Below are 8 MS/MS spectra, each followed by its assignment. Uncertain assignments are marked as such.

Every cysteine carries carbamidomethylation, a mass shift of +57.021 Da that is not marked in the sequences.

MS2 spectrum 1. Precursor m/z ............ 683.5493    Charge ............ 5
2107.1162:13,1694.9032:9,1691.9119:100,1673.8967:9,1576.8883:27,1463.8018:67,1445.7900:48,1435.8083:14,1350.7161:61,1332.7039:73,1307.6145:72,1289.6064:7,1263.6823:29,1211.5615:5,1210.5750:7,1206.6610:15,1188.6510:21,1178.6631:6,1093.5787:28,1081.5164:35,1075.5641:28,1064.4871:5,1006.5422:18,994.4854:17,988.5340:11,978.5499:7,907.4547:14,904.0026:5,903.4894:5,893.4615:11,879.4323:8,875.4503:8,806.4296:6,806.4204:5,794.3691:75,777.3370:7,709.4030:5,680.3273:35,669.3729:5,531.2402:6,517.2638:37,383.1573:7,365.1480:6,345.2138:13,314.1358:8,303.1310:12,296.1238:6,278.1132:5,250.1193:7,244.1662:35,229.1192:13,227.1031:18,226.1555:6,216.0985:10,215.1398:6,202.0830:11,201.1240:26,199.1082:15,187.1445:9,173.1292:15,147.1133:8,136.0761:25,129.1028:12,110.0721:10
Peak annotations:
147.11  y1
244.17  y2
345.21  y3
517.26  y5
680.33  y6
794.37  y7
907.45  y8
994.49  y9
1081.52  y10
1307.61  y12
669.37  b6
806.43  b7
893.46  b8
1006.54  b9
1093.58  b10
1206.66  b11
1263.68  b12
1350.72  b13
1463.80  b14
1576.89  b15
1691.91  b16
2107.12  b20
129.10  y1-H2O
226.16  y2-H2O
777.34  y7-NH3
1064.49  y10-NH3
1289.61  y12-H2O
875.45  b8-H2O
988.53  b9-H2O
1075.56  b10-H2O
1188.65  b11-H2O
1332.70  b13-H2O
1445.79  b14-H2O
1673.90  b16-H2O
978.55  a9
1178.66  a11
1435.81  a14
173.13  internal SL-CO
199.11  internal TP
201.12  internal SL
202.08  internal SN
216.10  internal NT
227.10  internal PE
229.12  internal LD
250.12  internal NY-CO
278.11  internal NY
296.12  internal PES-H2O
303.13  internal SNT
314.14  internal PES
110.07  imm H
136.08  imm Y
Proposed peptide: KRPSAEHSLSIGSLLDISNTPESSINYGDTPK (prob. 0.99)
Measured neutral mass: 3412.710 Da
Order taken from the database: K1-E6, I17-T20, P21-E22, G28-D29

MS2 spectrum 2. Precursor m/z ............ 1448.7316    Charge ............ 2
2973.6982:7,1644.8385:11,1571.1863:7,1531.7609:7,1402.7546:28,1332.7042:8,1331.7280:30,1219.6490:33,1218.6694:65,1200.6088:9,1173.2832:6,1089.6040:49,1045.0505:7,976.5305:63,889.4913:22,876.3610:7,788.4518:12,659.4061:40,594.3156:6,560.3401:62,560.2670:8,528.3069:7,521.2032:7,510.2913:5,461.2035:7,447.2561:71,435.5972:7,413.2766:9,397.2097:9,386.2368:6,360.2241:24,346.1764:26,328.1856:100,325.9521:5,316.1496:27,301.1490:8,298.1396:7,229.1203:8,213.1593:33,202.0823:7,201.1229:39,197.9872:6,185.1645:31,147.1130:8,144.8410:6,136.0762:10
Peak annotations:
147.11  y1
360.22  y3
447.26  y4
560.34  y5
659.41  y6
788.45  y7
889.49  y8
976.53  y9
1089.60  y10
1218.67  y11
1331.73  y12
1402.75  y13
213.16  b2
328.19  b3
528.31  b5
510.29  b5-H2O
185.16  a2
201.12  internal IS
202.08  internal SN
229.12  internal DI
298.14  internal DIS-H2O
301.15  internal SNV
316.15  internal DIS
136.08  imm Y
Proposed peptide: LVDISYGGENGFNQAIELSTEVLSNVK (prob. 0.99)
Measured neutral mass: 2895.449 Da
Order taken from the database: L1-V2, I4-S5, Y6-Q14, N25-V26

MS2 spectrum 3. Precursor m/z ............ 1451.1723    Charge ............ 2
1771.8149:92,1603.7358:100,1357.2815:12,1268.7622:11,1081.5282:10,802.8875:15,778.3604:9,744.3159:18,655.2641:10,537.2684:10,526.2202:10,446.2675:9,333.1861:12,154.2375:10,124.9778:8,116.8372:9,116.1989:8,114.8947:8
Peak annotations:
333.19  y3
446.27  y4
1603.74  y15
744.32  b9
Proposed peptide: AEAEAGAGSPTSTPAPPEALSSEMSELSAR (prob. 0.60)
Measured neutral mass: 2900.330 Da

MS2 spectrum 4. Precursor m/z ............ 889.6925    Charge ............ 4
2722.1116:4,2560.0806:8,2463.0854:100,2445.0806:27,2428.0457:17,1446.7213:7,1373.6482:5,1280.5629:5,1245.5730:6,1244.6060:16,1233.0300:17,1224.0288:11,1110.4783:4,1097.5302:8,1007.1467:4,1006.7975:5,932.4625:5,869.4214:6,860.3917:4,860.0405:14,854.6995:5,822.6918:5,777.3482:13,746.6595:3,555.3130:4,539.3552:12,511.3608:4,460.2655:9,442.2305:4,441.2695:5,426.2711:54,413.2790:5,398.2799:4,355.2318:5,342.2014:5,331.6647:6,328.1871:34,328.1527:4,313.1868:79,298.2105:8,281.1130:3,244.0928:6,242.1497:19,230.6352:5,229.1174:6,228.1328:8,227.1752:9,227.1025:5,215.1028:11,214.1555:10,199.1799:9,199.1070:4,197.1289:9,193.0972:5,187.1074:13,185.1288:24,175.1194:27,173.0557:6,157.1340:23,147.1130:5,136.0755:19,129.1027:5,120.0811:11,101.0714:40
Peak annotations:
175.12  y1
460.27  y3
230.64  y3++
331.66  y5++
777.35  y6
1446.72  y12
2463.09  y21
185.13  b2
313.19  b3
426.27  b4
539.36  b5
1110.48  y19-NH3++
2445.08  y21-H2O
1280.56  y22-NH3++
157.13  a2
511.36  a5
187.11  internal DV-CO
199.11  internal PE-CO
199.18  internal LI-CO
214.16  internal LQ-CO
215.10  internal DV
227.10  internal PE
227.18  internal LI
228.13  internal LN
229.12  internal LD
242.15  internal LQ
244.09  internal EN
298.21  internal VVV
328.15  internal PET
328.19  internal LDV
342.20  internal ILD
355.23  internal LQL
441.27  internal ILDV
442.23  internal DVLN
101.07  imm Q
Proposed peptide: ALQLILDVLNPETSEDENDRVVVTDDSDERR (prob. 0.90)
Measured neutral mass: 3554.741 Da
Order taken from the database: A1-L2, L6-N10, P11-D19, R20-D25, S27-D28, E29-R30

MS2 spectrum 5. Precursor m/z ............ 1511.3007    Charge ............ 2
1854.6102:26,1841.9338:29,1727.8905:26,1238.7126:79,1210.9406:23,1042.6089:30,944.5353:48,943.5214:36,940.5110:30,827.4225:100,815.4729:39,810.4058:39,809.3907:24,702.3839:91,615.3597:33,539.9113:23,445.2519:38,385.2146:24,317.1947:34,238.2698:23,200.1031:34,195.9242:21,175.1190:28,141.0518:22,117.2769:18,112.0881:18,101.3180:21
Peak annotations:
175.12  y1
317.19  y3
445.25  y4
615.36  y6
702.38  y7
815.47  y8
943.52  y9
1042.61  y10
1238.71  y12
200.10  b2
827.42  b8
940.51  b9
810.41  b8-NH3
112.09  imm R-NH3
Proposed peptide: AQNVTLEAILQNATSDNPVVQLSAVQAAR (prob. 0.90)
Measured neutral mass: 3020.587 Da
Order taken from the database: A1-Q2, N3-A8, L10-N17, P18-V19, A24-V25

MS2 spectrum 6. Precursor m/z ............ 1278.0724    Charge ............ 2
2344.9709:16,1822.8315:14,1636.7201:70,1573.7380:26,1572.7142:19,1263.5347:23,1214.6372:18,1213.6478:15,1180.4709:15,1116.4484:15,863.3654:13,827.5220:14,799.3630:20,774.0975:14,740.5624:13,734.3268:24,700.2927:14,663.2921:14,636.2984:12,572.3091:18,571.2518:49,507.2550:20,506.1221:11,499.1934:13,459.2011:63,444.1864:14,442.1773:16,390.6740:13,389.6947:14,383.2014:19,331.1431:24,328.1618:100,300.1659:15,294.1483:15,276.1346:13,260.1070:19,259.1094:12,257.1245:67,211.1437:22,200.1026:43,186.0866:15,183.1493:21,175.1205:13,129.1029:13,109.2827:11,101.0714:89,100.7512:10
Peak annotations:
294.15  y2
571.25  y4
700.29  y5
863.37  y6
1180.47  y9
1636.72  y13
257.12  b3
328.16  b4
459.20  b5
734.33  b7
129.10  y1-H2O
507.26  y4-CH4SO
636.30  y5-CH4SO
799.36  y6-CH4SO
1263.53  y10-CH4SO
442.18  b5-NH3
101.07  a2
300.17  a4
183.15  internal PL-CO
186.09  internal GQ
200.10  internal AQ
211.14  internal PL
260.11  internal MQ
276.13  internal QF
331.14  internal QAM
572.31  internal PLVFD
Proposed peptide: GAQAMQFGQPLVFDMAYENYM(+15.99)K (prob. 0.90)
Measured neutral mass: 2554.130 Da
Order taken from the database: G1-Q3, Q6-F7, G8-Q9, P10-F13, D14-A16, N19-Y20, M21-K22

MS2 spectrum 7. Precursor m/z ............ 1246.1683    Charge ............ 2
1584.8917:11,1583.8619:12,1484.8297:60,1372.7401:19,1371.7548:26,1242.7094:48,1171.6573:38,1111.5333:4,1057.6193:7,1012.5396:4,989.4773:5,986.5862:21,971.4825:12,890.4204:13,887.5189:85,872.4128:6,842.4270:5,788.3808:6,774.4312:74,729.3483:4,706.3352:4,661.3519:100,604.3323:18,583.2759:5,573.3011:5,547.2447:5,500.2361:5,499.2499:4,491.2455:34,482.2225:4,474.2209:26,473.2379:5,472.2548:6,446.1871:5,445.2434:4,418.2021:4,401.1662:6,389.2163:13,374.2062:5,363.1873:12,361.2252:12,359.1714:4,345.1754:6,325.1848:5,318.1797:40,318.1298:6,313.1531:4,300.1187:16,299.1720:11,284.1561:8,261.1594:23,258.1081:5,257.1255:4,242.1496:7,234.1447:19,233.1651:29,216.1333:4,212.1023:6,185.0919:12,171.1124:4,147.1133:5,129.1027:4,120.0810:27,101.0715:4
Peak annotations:
147.11  y1
234.14  y2
363.19  y3
491.25  y4
604.33  y5
661.35  y6
774.43  y7
887.52  y8
986.59  y9
1057.62  y10
1171.66  y11
1242.71  y12
1371.75  y13
1484.83  y14
261.16  b2
318.18  b3
389.22  b4
706.34  b7
129.10  y1-H2O
216.13  y2-H2O
345.18  y3-H2O
473.24  y4-H2O
474.22  y4-NH3
472.25  b5-H2O
573.30  b6-H2O
890.42  b9-H2O
989.48  b10-H2O
233.17  a2
361.23  a4
171.11  internal LG
242.15  internal IQ
257.13  internal ANA
258.11  internal QE
299.17  internal GIQ
300.12  internal TTD-H2O
318.13  internal TTD
101.07  imm Q
120.08  imm F
Proposed peptide: FLGATTDTTVLEANAVLLGIQESK (prob. 0.99)
Measured neutral mass: 2490.322 Da
Order taken from the database: F1-L2, T5-D7, T8-V10

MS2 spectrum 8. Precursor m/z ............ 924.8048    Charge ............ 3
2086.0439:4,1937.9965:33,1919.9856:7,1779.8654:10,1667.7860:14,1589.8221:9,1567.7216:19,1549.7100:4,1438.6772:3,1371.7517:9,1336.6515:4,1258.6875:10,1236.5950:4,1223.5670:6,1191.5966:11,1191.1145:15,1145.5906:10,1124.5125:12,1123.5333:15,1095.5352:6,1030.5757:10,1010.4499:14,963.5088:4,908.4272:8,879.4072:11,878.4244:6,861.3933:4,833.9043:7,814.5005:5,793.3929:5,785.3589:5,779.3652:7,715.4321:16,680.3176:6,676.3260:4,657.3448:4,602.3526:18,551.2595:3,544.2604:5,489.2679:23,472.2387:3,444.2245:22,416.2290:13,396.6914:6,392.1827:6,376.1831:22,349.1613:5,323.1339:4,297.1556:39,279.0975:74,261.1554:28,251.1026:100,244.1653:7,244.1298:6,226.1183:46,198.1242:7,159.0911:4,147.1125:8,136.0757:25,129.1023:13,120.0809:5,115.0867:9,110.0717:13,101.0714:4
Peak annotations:
147.11  y1
261.16  y2
376.18  y3
489.27  y4
602.35  y5
715.43  y6
814.50  y7
1030.58  y9
1145.59  y10
1258.69  y11
1371.75  y12
1589.82  y14
1938.00  y18
1191.11  y22++
279.10  b2
392.18  b3
129.10  y1-H2O
244.13  y2-NH3
472.24  y4-NH3
1919.99  y18-H2O
251.10  a2
198.12  internal PQ-CO
226.12  internal PQ
297.16  internal PQA
349.16  internal PGGH
444.22  internal PQAF
101.07  imm Q
110.07  imm H
120.08  imm F
136.08  imm Y
Proposed peptide: DYIPQAFPGGHSMILDSEVLLIDNK (prob. 0.99)
Measured neutral mass: 2771.393 Da
Order taken from the database: D1-Y2, P4-F7, P8-H11, S12-M13, S17-E18

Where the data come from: The biological material was derived from Homo sapiens. Affinity-based chemoproteomics was used to find protein targets of the G9a/GLP inhibitor UNC0638 and its inactive control UNC0737. A biotinylated UNC0638 analogue on streptavidin beads enriched binders from MCF7 or PBMC lysates pre-incubated with DMSO, UNC0638 or UNC0737 as competitors. Digestion of the proteins employed trypsin. MS used: Q Exactive. Charge deconvolution was applied to those fragments whose charge was readable.